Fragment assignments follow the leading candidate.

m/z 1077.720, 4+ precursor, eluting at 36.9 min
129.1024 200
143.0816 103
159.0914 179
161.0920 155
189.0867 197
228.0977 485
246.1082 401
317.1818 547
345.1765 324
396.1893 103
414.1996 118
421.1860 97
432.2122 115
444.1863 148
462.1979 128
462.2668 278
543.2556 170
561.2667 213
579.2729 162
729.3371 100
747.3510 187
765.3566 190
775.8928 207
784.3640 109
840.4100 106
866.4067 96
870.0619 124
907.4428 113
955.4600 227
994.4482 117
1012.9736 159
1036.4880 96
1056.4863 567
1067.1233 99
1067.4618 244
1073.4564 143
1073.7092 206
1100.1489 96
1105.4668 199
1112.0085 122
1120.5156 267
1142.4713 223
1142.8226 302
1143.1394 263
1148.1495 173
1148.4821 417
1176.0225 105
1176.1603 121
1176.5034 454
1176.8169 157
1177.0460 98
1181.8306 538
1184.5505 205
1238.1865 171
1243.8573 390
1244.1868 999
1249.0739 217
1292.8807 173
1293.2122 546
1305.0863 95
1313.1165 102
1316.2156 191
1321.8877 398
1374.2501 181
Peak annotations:
462.2668 → y4
907.4428 → y8
1036.4880 → y9 +E
775.8928 → y14^2+
840.4100 → y15^2+ +E
955.4600 → y17^2+ +TE
1012.9736 → y18^2+ +D
1056.4863 → y19^2+ +S
1120.5156 → y20^2+ +Q
747.3510 → y20^3+
1184.5505 → y21^2+ +Q
1249.0739 → y22^2+ +E
1313.1165 → y23^2+ +Q
1067.1233 → y28^3+
1105.4668 → y29^3+ +D
1148.1495 → y30^3+ +Q
1181.8306 → y31^3+ +T
1243.8573 → y32^3+ +W
1292.8807 → y33^3+ +F
1321.8877 → y34^3+ +S
189.0867 → b2 +ST
246.1082 → b3 +G
345.1765 → b4 +V
432.2122 → b5 +S
579.2729 → b6 +F
765.3566 → b7 +W
866.4067 → b8 +T
994.4482 → b9 +Q
1112.0085 → y20-NH3^2+
1176.0225 → y21-NH3^2+
228.0977 → b3-H2O
414.1996 → b5-H2O
561.2667 → b6-H2O
161.0920 → a2
317.1818 → a4
1073.4564 → p-NH3^4+
421.1860 → internal-SFW
159.0914 → imm W
1067.4618 → y28^3+ isotope
1073.7092 → p-NH3^4+ isotope
1148.4821 → y30^3+ isotope
1244.1868 → y32^3+ isotope
1293.2122 → y33^3+ isotope
First choice: STGVSFWTQDSDENEQEQQSDTEEGSNKKETQTDSISR
How sure: 99%
Other possibilities: -
Mods: none; Formula: C173H267N51O78; Intensity explained: 75%; Source protein: Protein phosphatase 1 regulatory subunit 12A (PPP1R12A, O14974); Residues: 852-889; Observed mass: 4306.851 Da; Stretches of unproven order: S1-T2, S11-E15, T22-E23, G25-K29, T31-D34, S35-R38

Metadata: The sample is from Homo sapiens. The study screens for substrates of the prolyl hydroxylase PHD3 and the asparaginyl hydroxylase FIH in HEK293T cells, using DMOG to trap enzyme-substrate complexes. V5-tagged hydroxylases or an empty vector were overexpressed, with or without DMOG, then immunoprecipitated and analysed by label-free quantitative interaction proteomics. Experimental condition: strain: HEK293T; medium: DMEM with 10% fetal calf serum and 2 mM glutamine; method: Q Exactive, HCD, label-free. The proteins were cleaved with trypsin. Ions fragmented via HCD.